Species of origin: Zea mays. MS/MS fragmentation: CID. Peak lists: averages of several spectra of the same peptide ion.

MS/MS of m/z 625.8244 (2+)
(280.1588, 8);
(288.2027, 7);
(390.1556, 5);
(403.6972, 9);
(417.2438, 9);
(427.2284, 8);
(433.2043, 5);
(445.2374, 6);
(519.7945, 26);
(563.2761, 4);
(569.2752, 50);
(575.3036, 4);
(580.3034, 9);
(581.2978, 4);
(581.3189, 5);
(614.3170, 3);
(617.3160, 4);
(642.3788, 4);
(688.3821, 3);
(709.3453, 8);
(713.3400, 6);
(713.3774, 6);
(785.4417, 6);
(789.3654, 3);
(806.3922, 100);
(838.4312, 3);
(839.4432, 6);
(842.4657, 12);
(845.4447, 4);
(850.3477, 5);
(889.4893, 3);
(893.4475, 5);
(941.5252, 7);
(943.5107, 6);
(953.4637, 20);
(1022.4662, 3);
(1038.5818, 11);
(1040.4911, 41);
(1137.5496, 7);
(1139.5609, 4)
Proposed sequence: LPSFPEYEIR (99%)
Formula: C59H87N13O17 | Theoretical neutral mass: 1249.6343 Da | Explained intensity: 70% | Bond coverage: 8 of 9 | Residues the ladder does not order: I9-R10
What each peak is: 806.39 is y(6); 569.28 is y(9)^2; 1040.49 is y(8); 953.46 is y(7); 417.24 is y(3); 403.70 is y(6)^2; 580.30 is y(4); 709.35 is y(5); 427.23 is b(4)-18; 280.16 is b(3)-18; 1137.55 is y(9); 288.20 is y(2); 445.24 is b(4); 390.16 is int. PEY; 617.32 is parent-17^2; 581.30 is y(4) 13C; 563.28 is y(4)-17; 1022.47 is y(8)-18; 789.37 is y(6)-17